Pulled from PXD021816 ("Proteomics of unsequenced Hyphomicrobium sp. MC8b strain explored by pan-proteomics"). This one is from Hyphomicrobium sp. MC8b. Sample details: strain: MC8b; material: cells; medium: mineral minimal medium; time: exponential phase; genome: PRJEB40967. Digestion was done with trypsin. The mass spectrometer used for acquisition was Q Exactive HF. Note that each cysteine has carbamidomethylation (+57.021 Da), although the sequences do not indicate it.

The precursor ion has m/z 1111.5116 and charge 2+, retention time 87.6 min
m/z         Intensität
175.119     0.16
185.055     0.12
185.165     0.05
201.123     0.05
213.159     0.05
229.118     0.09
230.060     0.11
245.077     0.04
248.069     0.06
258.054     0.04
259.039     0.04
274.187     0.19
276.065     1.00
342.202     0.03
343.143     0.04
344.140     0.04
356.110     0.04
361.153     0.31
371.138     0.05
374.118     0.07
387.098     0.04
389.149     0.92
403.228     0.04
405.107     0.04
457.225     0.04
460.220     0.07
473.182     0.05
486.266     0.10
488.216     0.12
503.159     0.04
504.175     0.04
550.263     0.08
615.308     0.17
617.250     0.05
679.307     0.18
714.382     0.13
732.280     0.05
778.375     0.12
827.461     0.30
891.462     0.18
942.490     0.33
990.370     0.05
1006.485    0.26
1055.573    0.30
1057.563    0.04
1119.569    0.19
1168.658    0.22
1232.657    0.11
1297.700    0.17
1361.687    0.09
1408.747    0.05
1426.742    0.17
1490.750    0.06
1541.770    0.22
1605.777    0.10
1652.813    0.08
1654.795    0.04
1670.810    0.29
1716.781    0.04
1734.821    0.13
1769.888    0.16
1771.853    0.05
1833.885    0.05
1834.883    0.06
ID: CDIVEDEELLDLVEM(+15.99)EVR
Posterior probability: 0.99
Next best: none
Modifications: oxidation on M15 | Monoisotopic mass: 2221.0130 Da | Precursor mass error: -2.0 ppm | Explained intensity: 91% | Bonds covered: 16 of 17 | Source protein: Elongation factor Tu (tuf, A0A1I7ND00) | Protein positions: 144-161 | Residues the ladder does not order: C1-D2
Fragment annotation: y1 at 175.12 | internal IV-CO at 185.17 | internal DI-CO at 201.12 | internal IV at 213.16 | internal DI at 229.12 | internal ED at 245.08 | a2 at 248.07 | b2-H2O at 258.05 | y2 at 274.19 | b2 at 276.07 | internal IVE at 342.20 | internal EDE-H2O at 356.11 | a3 at 361.15 | b3-H2O at 371.14 | internal EDE at 374.12 | b3 at 389.15 | y3 at 403.23 | a4 at 460.22 | y4-CH4SO at 486.27 | b4 at 488.22 | internal EDEE at 503.16 | y4 at 550.26 | y5-CH4SO at 615.31 | b5 at 617.25 | y5 at 679.31 | y6-CH4SO at 714.38 | b6 at 732.28 | y6 at 778.38 | y7-CH4SO at 827.46 | y7 at 891.46 | y8-CH4SO at 942.49 | b8 at 990.37 | y8 at 1006.49 | y9-CH4SO at 1055.57 | y9 at 1119.57 | y10-CH4SO at 1168.66 | y10 at 1232.66 | y11-CH4SO at 1297.70 | y11 at 1361.69 | y12-CH4SO at 1426.74 | y12 at 1490.75 | y13-CH4SO at 1541.77 | y13 at 1605.78 | y14-CH4SO at 1670.81 | y14-H2O at 1716.78 | y14 at 1734.82 | y15-CH4SO at 1769.89 | y15 at 1833.89 | y15 isotope at 1834.88